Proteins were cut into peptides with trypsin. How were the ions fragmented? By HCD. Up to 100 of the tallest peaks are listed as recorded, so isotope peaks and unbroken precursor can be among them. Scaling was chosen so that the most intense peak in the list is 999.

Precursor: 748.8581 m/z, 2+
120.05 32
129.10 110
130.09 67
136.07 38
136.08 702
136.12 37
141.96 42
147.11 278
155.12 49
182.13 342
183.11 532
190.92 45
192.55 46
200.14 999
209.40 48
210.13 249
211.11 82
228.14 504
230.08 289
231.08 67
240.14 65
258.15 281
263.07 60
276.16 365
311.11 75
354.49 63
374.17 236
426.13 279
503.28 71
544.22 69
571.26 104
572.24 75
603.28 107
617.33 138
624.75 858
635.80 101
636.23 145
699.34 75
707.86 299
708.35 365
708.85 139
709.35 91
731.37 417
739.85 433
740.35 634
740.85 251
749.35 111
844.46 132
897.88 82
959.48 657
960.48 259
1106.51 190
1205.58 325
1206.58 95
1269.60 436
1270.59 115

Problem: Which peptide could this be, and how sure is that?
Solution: QVYM(ox)DLNNNIEK (confidence 99%)

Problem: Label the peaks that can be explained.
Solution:
* 129.10 = y1-H2O+
* 130.09 = y1-NH3+
* 136.08 = Imm-Y
* 147.11 = y1+
* 200.14 = a2+
* 210.13 = b2-H2O+
* 211.11 = b2-NH3+
* 228.14 = b2+
* 258.15 = y2-H2O+
* 263.07 = int M(ox)D
* 276.16 = y2+
* 311.11 = int YM(ox)
* 374.17 = b3-NH3+
* 426.13 = int YM(ox)D
* 503.28 = y4+
* 617.33 = y5+
* 636.23 = b5-NH3+
* 731.37 = y6+
* 739.85 = parent-H2O++
* 740.35 = parent-NH3++
* 740.85 = parent-NH3++ 13C
* 844.46 = y7+
* 959.48 = y8+
* 960.48 = y8+ 13C
* 1106.51 = y9+
* 1205.58 = y10-CH4SO+
* 1206.58 = y10-CH4SO+ 13C
* 1269.60 = y10+

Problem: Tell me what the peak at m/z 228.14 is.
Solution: The identity of the m/z 228.14 peak is b2+: the first 2 residues (QV), charge 1+.

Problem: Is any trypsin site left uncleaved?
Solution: No site was missed.

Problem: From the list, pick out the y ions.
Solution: y1, y2, y4, y5, y6, y7, y8, y9 and y10.

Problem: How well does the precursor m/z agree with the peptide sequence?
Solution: Calculation gives m/z 748.8561, hence an error of +2.6 ppm.